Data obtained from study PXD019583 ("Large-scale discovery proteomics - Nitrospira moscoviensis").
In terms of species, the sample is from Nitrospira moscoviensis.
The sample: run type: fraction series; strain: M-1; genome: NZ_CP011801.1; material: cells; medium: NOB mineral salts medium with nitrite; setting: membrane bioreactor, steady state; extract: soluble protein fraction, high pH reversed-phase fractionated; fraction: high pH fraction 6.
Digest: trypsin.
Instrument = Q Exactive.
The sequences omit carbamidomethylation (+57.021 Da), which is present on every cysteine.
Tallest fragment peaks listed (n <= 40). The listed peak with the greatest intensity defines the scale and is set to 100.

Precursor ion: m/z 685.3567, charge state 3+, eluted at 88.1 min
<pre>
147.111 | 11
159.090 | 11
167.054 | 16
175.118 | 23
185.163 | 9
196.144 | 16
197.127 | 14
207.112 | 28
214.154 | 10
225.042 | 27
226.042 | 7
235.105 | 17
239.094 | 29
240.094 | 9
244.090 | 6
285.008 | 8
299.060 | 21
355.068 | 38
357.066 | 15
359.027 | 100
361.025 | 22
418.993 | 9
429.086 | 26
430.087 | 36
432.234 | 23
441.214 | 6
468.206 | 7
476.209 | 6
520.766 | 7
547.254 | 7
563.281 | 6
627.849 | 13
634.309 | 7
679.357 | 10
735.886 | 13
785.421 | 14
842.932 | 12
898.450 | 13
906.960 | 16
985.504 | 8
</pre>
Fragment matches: [(159.090, "immonium W"), (175.118, "y1+"), (214.154, "a2+"), (432.234, "y3+"), (468.206, "b4-NH3+"), (627.849, "y10++"), (679.357, "precursor-H2O+++"), (735.886, "y12++"), (785.421, "y13++"), (842.932, "y14++"), (898.450, "y15-NH3++"), (906.960, "y15++"), (985.504, "y8+")]
Leading candidate: QLQDVTDRLPEIVDWAR, 99%
Intensity explained: 26% | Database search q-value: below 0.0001 | From protein: Probable DNA ligase (lig, A0A0K2GHU0) | Taxon: Nitrospira moscoviensis | Measured neutral mass: 2053.048 Da | Stretches of unproven order: Q1-L2, T6-D7, R8-L9, P10-D14, W15-A16